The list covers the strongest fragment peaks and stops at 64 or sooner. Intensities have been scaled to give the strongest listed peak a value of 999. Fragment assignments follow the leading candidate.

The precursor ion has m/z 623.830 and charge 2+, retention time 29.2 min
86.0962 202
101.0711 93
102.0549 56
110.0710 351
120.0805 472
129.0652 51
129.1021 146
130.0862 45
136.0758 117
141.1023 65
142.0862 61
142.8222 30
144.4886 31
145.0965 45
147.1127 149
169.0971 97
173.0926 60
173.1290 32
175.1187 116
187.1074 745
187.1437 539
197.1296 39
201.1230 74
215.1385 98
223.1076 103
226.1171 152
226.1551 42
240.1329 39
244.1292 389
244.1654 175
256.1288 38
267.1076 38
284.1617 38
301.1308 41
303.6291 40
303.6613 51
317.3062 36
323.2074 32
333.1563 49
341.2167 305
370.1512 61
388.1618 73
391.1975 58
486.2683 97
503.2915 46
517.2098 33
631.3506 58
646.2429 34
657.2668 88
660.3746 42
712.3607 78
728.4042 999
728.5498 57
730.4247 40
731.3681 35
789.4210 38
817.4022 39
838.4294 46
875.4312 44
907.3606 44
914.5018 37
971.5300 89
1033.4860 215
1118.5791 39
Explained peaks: y1 +R 175.1187, y5 503.2915, y6 +Q 631.3506, y7 +P 728.4042, y8 +K(+58.01) 914.5018, y9 +G 971.5300, y9 2+ 486.2683, y10 +F 1118.5791, b2 +GA 129.0652, b4 +FG 333.1563, a2 101.0711, internal FGK(+58.01) 391.1975, imm(F) 120.0805
Matches:
  GAFGK(+58.01)PQGTVAR (prob. 75%)
Neutral mass: 1245.645 Da

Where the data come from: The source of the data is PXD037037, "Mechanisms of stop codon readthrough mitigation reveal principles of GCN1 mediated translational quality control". Organisms in this study: Caenorhabditis elegans and Homo sapiens. The protease used was trypsin. The peptide ions were fragmented by HCD; the mass spectrometer was Q Exactive HF.